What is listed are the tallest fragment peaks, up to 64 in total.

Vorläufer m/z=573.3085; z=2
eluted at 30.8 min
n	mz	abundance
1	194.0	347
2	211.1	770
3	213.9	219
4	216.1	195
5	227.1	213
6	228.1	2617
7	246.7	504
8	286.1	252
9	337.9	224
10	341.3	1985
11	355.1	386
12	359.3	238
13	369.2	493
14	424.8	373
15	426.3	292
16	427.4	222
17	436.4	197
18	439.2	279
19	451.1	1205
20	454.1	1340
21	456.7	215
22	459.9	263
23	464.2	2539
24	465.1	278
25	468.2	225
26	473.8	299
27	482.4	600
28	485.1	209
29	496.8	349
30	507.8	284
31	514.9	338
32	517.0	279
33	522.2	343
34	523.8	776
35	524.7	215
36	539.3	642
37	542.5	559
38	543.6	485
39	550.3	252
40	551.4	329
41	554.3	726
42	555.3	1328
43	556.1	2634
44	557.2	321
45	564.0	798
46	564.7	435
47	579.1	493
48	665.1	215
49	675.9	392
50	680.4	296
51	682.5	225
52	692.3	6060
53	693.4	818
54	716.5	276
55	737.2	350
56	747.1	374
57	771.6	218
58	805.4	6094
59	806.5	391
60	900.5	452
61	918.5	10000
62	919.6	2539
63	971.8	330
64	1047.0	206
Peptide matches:
1) VQLLLDC[Carbamidomethyl]ER (0.90)
Calculated monoisotopic mass: 1144.5910 Da; Matched intensity: 66%; Cleavages seen: 6 of 8; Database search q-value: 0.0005; From protein: Chemotaxis protein CheW (cheW_2, A0A1F2PGC1); Residues: 142-150; Precursor neutral mass: 1144.602 Da
Ion assignments:
464.2  y3
579.1  y4
692.3  y5
805.4  y6
918.5  y7
523.8  y8 2+
228.1  b2
341.3  b3
454.1  b4
682.5  b6
286.1  y2-H2O
900.5  y7-H2O
211.1  b2-NH3
550.3  b5-NH3
426.3  a4
465.1  y3 isotope
693.4  y5 isotope
806.5  y6 isotope
919.6  y7 isotope

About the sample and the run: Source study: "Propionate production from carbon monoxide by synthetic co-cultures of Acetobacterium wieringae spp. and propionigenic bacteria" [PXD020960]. The study covers Acetobacterium wieringae and Anaerotignum neopropionicum DSM 3847. The protease here was trypsin. The instrument was LTQ Orbitrap, and the fragmentation method was CID. Fragment m/z values are accurate only to about 0.5.